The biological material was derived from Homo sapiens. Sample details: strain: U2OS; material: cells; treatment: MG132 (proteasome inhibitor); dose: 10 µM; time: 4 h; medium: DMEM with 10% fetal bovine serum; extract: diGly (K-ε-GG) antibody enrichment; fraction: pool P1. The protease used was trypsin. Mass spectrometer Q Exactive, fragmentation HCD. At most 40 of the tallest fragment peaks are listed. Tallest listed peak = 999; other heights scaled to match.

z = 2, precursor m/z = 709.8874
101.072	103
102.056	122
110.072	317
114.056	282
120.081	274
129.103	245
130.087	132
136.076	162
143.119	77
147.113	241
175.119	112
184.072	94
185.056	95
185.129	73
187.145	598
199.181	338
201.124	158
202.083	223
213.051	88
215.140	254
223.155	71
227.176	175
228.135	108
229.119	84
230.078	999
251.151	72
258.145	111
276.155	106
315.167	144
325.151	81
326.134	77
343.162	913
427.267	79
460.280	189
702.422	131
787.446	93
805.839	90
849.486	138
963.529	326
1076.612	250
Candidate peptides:
- NDIINFK(+114.04)ALEK | near certain, 99%
PTMs: a diglycine remnant of ubiquitin on K7 | Error: +2.6 ppm | Cleavages seen: 8 of 10 | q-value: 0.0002 | Source protein: Dynein axonemal assembly factor 19 (DNAAF19, Q8IW40) | Protein positions: 4-14
Interpreted peaks:
mz,ion
147.113,y1
276.155,y2
460.280,y4
702.422,y5
849.486,y6
963.529,y7
1076.612,y8
230.078,b2
343.162,b3
129.103,y1-H2O
130.087,y1-NH3
258.145,y2-H2O
213.051,b2-NH3
325.151,b3-H2O
326.134,b3-NH3
202.083,a2
315.167,a3
185.129,int. AL
199.181,int. II-CO
201.124,int. DI-CO
227.176,int. II
228.135,int. IN
229.119,int. DI
427.267,int. K(+114.04)AL
102.056,imm E
120.081,imm F